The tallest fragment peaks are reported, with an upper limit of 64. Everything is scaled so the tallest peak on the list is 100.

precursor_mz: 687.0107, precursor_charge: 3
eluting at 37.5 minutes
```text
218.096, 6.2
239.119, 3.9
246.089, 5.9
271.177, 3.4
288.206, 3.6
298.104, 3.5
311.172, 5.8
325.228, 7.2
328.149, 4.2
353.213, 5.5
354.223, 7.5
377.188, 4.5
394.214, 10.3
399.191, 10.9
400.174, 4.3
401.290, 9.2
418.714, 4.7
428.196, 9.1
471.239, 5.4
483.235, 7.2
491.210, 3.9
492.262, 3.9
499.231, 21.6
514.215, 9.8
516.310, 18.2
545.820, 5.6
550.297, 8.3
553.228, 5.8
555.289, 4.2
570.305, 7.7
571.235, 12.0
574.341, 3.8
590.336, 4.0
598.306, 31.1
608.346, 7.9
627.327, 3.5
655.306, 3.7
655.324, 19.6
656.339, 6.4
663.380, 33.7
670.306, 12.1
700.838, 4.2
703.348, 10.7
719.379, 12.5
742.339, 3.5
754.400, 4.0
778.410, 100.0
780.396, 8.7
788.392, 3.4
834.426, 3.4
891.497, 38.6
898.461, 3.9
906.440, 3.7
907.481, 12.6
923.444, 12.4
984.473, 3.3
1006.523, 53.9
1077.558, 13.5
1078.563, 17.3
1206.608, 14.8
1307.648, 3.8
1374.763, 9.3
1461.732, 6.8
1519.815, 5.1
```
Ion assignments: 778.410: y6; 1006.523: y8; 891.497: y7; 663.380: y5; 598.306: b6; 499.231: b5; 655.324: b7; 516.310: y4; 1078.563: y9 M+1; 1206.608: y10; 1077.558: y9; 907.481: y17 2+; 399.191: int(PTEA); 514.215: int(PTEAD); 401.290: y3; 570.305: a6; 1461.732: y13; 218.096: a2; 246.089: b2; 471.239: a5; 328.149: int(PTE); 898.461: y17-H2O 2+; 1307.648: y11; 288.206: y2; 627.327: a7; 271.177: y2-NH3
Sequence: C[Propionamide]APGVVGPTEADIDFDIIR (confidence 0.75) or something unlisted (confidence 0.25)
Observed mass: 2058.010 Da

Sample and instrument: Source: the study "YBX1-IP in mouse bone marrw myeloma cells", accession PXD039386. The analysed material came from Mus musculus. Recorded for this sample: material: bone marrow myeloma cells; treatment: immunoprecipitation with anti-YBX1 antibody; extract: YBX1 immunoprecipitate, in-gel trypsin digest. The protease used was trypsin. Instrument and fragmentation method: Q Exactive HF, CID.